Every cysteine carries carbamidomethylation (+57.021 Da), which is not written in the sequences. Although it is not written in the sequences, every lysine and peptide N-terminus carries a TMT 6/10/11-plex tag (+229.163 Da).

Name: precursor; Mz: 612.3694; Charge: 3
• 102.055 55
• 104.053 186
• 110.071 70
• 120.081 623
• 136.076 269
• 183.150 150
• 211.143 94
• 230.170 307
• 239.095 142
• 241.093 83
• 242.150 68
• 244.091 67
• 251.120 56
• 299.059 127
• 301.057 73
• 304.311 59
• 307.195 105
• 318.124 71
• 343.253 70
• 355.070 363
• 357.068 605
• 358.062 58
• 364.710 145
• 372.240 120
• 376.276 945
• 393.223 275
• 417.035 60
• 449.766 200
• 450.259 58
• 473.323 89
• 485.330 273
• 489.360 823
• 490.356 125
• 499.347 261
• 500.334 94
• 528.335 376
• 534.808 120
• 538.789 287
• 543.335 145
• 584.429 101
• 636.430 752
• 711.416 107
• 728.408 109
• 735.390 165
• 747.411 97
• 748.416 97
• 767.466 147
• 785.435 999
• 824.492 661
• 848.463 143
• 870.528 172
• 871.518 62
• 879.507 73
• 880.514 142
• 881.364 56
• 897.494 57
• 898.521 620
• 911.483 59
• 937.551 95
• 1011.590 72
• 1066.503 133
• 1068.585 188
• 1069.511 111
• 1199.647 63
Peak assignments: {"376.276": "y1 +K", "489.360": "y2 +L", "636.430": "y3 +F", "767.466": "y4 +M", "824.492": "y5 +G", "372.240": "b2 +AA", "485.330": "b3 +I", "728.408": "b5 +QD", "785.435": "b6 +G", "898.521": "b7 +L", "1011.590": "b8 +L", "1199.647": "b10 +GM", "880.514": "b7-H2O", "870.528": "a7", "242.150": "int IQ", "244.091": "int QD", "104.053": "immonium M", "120.081": "immonium F", "230.170": "tag ion"}
Matches:
#1 AAIQDGLLGMFLK	very high
Modified residues: only the fixed ones
Error: +3.9 ppm
Matched intensity: 53%
Cleavages seen: 10 of 12
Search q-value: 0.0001
Protein match: ER membrane protein complex subunit 1 (Emc1, A0A8I5ZYA8)
Stretches of unproven order: A1-A2, Q4-D5

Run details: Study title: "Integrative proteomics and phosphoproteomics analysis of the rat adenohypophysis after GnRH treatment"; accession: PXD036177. The sample was prepared from Rattus norvegicus. Experimental condition: material: adenohypophysis; multiplexed conditions: negative control and GnRH (gonadorelin) treated. The proteins were cleaved with trypsin. Fragment spectra were generated by HCD and measured on Q Exactive HF.